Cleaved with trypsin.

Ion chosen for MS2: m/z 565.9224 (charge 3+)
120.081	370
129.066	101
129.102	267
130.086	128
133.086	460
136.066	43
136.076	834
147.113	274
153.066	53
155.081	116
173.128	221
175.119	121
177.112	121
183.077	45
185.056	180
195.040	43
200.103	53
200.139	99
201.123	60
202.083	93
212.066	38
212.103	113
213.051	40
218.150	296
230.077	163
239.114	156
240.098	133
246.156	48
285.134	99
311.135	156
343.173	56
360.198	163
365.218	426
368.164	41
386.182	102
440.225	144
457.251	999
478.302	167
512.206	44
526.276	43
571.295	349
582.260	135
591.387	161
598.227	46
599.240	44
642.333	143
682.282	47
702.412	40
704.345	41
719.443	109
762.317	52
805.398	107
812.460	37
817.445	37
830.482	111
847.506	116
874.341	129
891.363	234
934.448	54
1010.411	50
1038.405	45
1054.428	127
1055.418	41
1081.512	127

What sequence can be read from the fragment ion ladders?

Precursor m/z 565.9224, charge 3+, neutral mass 1694.745 Da.

y ladder, read from the C-terminal end, beginning with water plus a proton (19.018):
y1 175.119: +156.101 = R
y2 246.156: +71.037 = A
y3 360.198: +114.042 = N
y4 457.251: +97.053 = P
y5 571.295: +114.044 = N
y6 642.333: +71.038 = A
y7 805.398: +163.065 = Y
y9 1081.512: +276.114 = perhaps E + F (order unknown)
MH+ exceeds the last y ion by 614.24, corresponding to a gap, not read here

Reading the b ions from the N-terminus, with a proton (1.007) as the start:
b2 230.077: +229.070 = perhaps D + N (order unknown)
b(n) 762.317: +532.240 = a gap, not read here
b(n) 891.363: +129.046 = E
b(n) 1054.428: +163.065 = Y

Given the precursor mass, the b ion at 230.077 and the y ion at 1081.512 break bonds that are 385.17 apart: a gap, not read here
Given the precursor mass, the b ion at 762.317 and the y ion at 1081.512 break bonds that are 147.07 apart: F

Result: [229.070][385.17]FEYANPNAR, incomplete where a mass is shown.

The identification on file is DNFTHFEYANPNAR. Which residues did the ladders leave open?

- DN: calculated 229.070, observed 229.070
- FTH: calculated 385.175, observed 385.17
Its calculated mass is 1694.744 Da, and the precursor gives 1694.745.

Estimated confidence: high
What each peak is: imm F = 120.08, imm Y = 136.08, y1 = 175.12, a2 = 202.08, b2-H2O = 212.07, int(NP) = 212.10, b2-NH3 = 213.05, b2 = 230.08, int(TH) = 239.11, y2 = 246.16, int(HF) = 285.13, y3-NH3 = 343.17, y3 = 360.20, int(FTH) = 386.18, y4-NH3 = 440.23, y4 = 457.25, y5 = 571.30, b5-NH3 = 598.23, y6 = 642.33, b6 = 762.32, y7 = 805.40, b7-NH3 = 874.34, b7 = 891.36, b8 = 1054.43, b8 isotope = 1055.42, y9 = 1081.51